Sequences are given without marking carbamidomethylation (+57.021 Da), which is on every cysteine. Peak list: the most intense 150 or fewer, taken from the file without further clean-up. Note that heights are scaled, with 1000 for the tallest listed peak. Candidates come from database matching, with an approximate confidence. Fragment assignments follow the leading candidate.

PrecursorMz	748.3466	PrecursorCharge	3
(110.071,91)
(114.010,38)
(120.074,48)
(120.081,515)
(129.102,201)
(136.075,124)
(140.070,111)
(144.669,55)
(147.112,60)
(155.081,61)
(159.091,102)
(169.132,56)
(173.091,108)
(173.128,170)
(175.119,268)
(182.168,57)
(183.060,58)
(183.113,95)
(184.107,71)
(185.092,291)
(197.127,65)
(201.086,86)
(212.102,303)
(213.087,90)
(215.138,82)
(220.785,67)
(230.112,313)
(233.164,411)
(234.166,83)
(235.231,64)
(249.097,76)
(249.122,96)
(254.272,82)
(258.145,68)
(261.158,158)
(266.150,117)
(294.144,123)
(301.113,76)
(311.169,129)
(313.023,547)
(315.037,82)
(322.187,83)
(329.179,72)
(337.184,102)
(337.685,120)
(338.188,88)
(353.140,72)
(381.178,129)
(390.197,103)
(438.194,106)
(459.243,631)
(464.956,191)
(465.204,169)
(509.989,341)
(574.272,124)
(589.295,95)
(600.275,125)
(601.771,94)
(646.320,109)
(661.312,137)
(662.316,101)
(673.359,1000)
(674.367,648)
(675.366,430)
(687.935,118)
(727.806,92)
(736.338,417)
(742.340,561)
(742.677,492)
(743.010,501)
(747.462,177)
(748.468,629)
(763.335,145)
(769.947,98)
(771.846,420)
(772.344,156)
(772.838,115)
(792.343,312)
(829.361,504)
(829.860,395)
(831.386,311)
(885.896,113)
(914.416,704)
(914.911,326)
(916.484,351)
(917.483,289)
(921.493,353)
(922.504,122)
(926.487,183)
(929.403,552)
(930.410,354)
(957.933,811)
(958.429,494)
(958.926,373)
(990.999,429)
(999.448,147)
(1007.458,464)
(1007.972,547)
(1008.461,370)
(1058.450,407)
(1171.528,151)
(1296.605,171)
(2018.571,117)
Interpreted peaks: 110.071 = imm. H; 120.081 = imm. F; 159.091 = imm. W; 175.119 = y1; 212.102 = b2-18; 213.087 = b2-17; 230.112 = b2; 258.145 = internal SGL; 301.113 = internal DAN; 311.169 = b3-18; 322.187 = y2; 329.179 = b3; 459.243 = y3; 465.204 = y7^2; 574.272 = y4; 661.312 = y5; 662.316 = y5 M+1; 727.806 = y11-17^2; 736.338 = y11^2; 742.340 = precursor-18^3; 742.677 = precursor-18^3 M+1; 743.010 = precursor-18^3 M+2; 763.335 = y12-17^2; 771.846 = y12^2; 772.344 = y12^2 M+1; 792.343 = y6; 829.361 = y13^2; 829.860 = y13^2 M+1; 885.896 = y14^2; 914.416 = y15^2; 914.911 = y15^2 M+1; 929.403 = y7; 930.410 = y7 M+1; 957.933 = y16^2; 958.429 = y16^2 M+1; 958.926 = y16^2 M+2; 1007.458 = y17^2; 1058.450 = y8; 1171.528 = y9; 1296.605 = b12-18
ID: QTVSGLDANWLEHMSDHFR
ID confidence: very strong, 99%
PTMs: none | Chemical formula: C97H143N29O31S | Calculated mass: 2242.0225 Da | Matched intensity: 51% | Protein: Raftlin (RFTN1, Q14699) | Location: 309-327 | Neutral mass: 2242.018 Da

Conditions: This one is from Homo sapiens. Spectra were acquired by HCD fragmentation.